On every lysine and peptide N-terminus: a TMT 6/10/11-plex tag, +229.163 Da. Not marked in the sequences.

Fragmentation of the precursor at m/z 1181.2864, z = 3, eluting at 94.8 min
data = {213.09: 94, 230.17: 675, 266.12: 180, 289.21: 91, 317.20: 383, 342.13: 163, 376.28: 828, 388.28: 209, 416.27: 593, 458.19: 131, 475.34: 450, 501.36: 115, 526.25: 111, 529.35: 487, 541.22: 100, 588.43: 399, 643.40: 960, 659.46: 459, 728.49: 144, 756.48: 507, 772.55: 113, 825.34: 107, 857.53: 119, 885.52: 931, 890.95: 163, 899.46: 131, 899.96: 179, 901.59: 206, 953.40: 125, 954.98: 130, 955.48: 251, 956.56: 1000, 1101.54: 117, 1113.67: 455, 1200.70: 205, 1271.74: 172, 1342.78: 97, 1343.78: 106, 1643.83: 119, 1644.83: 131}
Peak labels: y1 = 376.28, y2 = 475.34, y3 = 588.43, y4 = 659.46, y5 = 772.55, y6 = 901.59, y8 = 1113.67, y9 = 1200.70, y10 = 1271.74, y11 = 1342.78, b1 = 317.20, b2 = 416.27, b3 = 529.35, b4 = 643.40, b5 = 756.48, b6 = 885.52, b7 = 956.56, b14 = 1643.83, b15^2 = 890.95, b16^2 = 954.98, a1 = 289.21, a2 = 388.28, a3 = 501.36, a5 = 728.49, a6 = 857.53, internal PD = 213.09, internal HQ = 266.12, internal PDE = 342.13, internal PGSTD = 458.19, internal PDEIA = 526.25, cleaved tag = 230.17, b16^2 13C = 955.48, y11 13C = 1343.78, b14 13C = 1644.83
Putative peptide: SVINIEAPGSTDTEHQYQAASPDEIALVK
Match probability: 99%
Modifications: only the fixed ones | Calculated mass: 3540.8354 Da | Share of listed intensity explained: 94% | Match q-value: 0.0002 | Measured neutral mass: 3540.837 Da | Order not shown by the fragments: P8-E14, Y17-Q18, P22-D23

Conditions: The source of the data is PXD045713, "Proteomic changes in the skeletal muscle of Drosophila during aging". Organism(s): Drosophila melanogaster. enzyme=trypsin. Instrument: Orbitrap Fusion; fragmentation: HCD.